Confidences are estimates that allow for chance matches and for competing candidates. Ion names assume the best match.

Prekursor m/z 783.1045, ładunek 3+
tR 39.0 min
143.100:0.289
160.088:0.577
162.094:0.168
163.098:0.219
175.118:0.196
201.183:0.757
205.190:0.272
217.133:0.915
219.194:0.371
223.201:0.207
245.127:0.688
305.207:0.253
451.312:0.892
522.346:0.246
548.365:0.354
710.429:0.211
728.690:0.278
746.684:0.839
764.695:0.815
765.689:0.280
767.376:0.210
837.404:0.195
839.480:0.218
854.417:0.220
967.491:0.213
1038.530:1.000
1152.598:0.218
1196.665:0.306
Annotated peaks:
| m/z | ion |
|---|---|
| 451.312 | y(1) |
| 522.346 | y(2) |
| 710.429 | y(4) |
| 839.480 | y(5) |
| 1196.665 | y(8) |
| 767.376 | b(4) |
| 854.417 | b(5) |
| 967.491 | b(6) |
| 1038.530 | b(7) |
| 305.207 | tag ion |
Peptide: (+304.21)-EFADSLAIPFLETSAK(+304.21)
Chance of being right: 0.99
Runners-up: none
Mods: an iTRAQ 8-plex tag on the N-terminus and an iTRAQ 8-plex tag on K16; Precursor error: -0.7 ppm; Explained intensity: 33%; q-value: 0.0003; Stretches of unproven order: E1-D4, P9-L11, T13-S14

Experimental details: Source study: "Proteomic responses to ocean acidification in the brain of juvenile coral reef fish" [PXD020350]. Source species: Acanthochromis polyacanthus. Experimental condition: material: whole brain; time: juvenile, 5 weeks old; extract: protein, tryptic peptides, SCX fractionated; mixed channels: control and elevated CO2 (short-term, long-term, inter-generational) for sensitive and tolerant parental phenotypes. Proteolysis: trypsin. The peptides were measured on Q Exactive HF.